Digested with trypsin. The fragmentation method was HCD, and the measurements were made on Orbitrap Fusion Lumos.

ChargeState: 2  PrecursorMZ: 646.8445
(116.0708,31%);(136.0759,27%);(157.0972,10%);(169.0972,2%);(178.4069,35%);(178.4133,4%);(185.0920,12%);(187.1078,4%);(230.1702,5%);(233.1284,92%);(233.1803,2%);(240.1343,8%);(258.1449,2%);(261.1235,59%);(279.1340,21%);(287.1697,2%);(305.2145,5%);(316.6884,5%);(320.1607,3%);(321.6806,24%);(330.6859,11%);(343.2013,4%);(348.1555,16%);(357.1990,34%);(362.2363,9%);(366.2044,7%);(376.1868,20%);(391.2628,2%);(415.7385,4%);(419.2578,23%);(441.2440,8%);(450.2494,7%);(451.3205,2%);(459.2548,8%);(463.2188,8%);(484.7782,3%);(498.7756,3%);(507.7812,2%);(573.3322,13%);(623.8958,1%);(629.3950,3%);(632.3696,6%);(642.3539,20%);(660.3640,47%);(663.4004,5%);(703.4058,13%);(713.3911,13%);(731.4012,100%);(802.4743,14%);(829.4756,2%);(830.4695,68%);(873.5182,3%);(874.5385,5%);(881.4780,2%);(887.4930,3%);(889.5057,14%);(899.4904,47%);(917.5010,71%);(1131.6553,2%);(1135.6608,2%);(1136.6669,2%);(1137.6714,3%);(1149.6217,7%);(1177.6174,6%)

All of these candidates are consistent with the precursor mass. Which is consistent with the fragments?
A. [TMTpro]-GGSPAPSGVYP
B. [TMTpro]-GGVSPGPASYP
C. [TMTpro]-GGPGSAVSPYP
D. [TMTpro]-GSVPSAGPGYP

[TMTpro]-GGPGSAVSPYP, choice C. Matched b and y fragment ions: 5 for A, 5 for B, 12 for C and 4 for D.

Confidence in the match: high
Explained peaks: 116.07 (y1+) | 136.08 (Imm-Y) | 157.10 (int(SP-CO)) | 169.10 (int(VS-H2O)) | 185.09 (int(SP)) | 187.11 (int(VS)) | 240.13 (int(SAV-H2O)) | 258.14 (int(SAV)) | 261.12 (y2-H2O+) | 279.13 (y2+) | 305.21 (whole tag) | 348.16 (int(SPY)) | 362.24 (b1+) | 376.19 (y3+) | 391.26 (a2+) | 419.26 (b2+) | 463.22 (y4+) | 573.33 (b4+) | 632.37 (a5+) | 642.35 (b5-H2O+) | 660.36 (b5+) | 703.41 (a6+) | 713.39 (b6-H2O+) | 731.40 (b6+) | 802.47 (a7+) | 830.47 (b7+) | 889.51 (a8+) | 899.49 (b8-H2O+) | 917.50 (b8+) | 1149.62 (a10+) | 1177.62 (b10+)